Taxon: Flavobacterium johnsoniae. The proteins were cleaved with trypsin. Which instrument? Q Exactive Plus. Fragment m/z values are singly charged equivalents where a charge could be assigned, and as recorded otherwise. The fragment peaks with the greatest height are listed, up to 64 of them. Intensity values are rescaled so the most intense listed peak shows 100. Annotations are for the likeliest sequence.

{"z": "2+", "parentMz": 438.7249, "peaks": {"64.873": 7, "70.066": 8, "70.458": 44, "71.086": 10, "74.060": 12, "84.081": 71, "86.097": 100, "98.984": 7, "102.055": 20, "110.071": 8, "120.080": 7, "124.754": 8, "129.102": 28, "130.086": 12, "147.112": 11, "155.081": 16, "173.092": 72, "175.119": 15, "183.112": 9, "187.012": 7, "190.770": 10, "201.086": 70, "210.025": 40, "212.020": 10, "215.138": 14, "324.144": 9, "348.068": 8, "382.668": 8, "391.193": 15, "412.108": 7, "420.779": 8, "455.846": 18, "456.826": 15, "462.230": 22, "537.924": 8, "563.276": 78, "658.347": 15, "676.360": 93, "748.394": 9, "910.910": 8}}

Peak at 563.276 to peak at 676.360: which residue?
The observed gap, 113.084, agrees with the residue mass of leucine or isoleucine (L/I), 113.084.

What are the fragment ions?
ion	m/z
imm T	74.060
imm L/I	86.097
imm E	102.055
a2+	173.092
y1+	175.119
b2+	201.086
internal-LT	215.138
y3+	391.193
y4+	462.230
y5+	563.276
y6-H2O+	658.347
y6+	676.360

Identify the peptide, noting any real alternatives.
AELTASER - 99%

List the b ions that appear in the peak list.
b2.

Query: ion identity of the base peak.
m/z 86.097 is identified as imm L/I, representing the immonium ion of leucine or isoleucine.

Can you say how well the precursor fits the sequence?
theoretical_mz=438.7247; error=+0.4 ppm.

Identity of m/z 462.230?
The peak at m/z 462.230 is assigned to y4+, which represents the last 4 residues (ASER), charge 1+.